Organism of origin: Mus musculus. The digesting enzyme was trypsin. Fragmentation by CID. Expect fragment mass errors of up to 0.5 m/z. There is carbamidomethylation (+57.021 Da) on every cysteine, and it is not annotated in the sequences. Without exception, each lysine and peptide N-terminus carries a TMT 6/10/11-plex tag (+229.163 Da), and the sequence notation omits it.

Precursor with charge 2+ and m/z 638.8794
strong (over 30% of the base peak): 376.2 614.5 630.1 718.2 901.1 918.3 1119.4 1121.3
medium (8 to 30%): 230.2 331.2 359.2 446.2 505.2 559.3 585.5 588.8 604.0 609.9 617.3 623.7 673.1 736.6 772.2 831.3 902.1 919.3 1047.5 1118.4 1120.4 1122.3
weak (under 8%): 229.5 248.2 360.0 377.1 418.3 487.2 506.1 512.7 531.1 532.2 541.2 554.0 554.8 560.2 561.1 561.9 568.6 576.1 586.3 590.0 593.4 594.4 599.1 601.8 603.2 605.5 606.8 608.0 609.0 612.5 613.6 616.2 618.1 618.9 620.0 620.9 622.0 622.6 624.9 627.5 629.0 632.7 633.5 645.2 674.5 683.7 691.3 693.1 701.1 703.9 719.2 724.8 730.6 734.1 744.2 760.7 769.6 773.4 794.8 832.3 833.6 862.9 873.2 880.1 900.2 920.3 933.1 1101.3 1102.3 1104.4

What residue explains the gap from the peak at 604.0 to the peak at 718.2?
gap=114.2; residue=asparagine (N); residue mass=114.0

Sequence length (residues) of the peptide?
It contains 7 residues.

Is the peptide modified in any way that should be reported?
No reportable modification.

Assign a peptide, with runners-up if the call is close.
{"ESLNVEK": "very strong"}

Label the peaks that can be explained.
331.2 a_1, 359.2 b_1, 376.2 y_1, 377.1 y_1 M+1, 446.2 b_2, 505.2 y_2, 506.1 y_2 M+1, 531.1 a_3, 541.2 b_3-H2O, 559.3 b_3, 560.2 b_3 M+1, 604.0 y_3, 630.1 precursor-H2O++, 673.1 b_4, 718.2 y_4, 719.2 y_4 M+1, 772.2 b_5, 773.4 b_5 M+1, 831.3 y_5, 832.3 y_5 M+1, 901.1 b_6, 902.1 b_6 M+1, 918.3 y_6, 919.3 y_6 M+1

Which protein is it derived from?
Biorientation of chromosomes in cell division protein 1-like 1 (Bod1l, E9Q6J5), residues 2649 to 2655.

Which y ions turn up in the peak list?
y1, y2, y3, y4, y5 and y6.

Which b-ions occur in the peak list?
b1, b2, b3, b4, b5 and b6.

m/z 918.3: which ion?
Peak at m/z 918.3, assigned y_6: the last 6 residues (SLNVEK), charge 1+.